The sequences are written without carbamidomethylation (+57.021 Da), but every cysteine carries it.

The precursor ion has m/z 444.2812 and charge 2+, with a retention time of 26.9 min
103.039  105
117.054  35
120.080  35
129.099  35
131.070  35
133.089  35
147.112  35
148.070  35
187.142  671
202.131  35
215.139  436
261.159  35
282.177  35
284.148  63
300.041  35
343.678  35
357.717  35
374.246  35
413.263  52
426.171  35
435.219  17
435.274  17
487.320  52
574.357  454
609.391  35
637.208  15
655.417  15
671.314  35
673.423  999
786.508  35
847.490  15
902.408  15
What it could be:
1) TLVSLINK (confidence 99%)
Modified residues: none
Calculated monoisotopic mass: 886.5488 Da
Precursor error: -1.0 ppm
Cleavages seen: 6 of 7
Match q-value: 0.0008
Source protein: acetylglutamate kinase (LOC101502147, A0A1S2Y8V3)
Location: 163-170
Taxon: Cicer arietinum
Precursor neutral mass: 886.548 Da
Order not shown by the fragments: none
Assignments:
y1: 147.11
a2: 187.14
b2: 215.14
y2: 261.16
p-H2O^2: 435.27
y4: 487.32
y5: 574.36
b6-H2O: 609.39
y6-H2O: 655.42
y6: 673.42
y7: 786.51

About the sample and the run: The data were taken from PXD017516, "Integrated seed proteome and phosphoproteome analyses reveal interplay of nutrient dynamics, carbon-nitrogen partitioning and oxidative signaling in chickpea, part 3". Biological source: Cicer arietinum. Digested with trypsin. Instrument = TripleTOF 6600.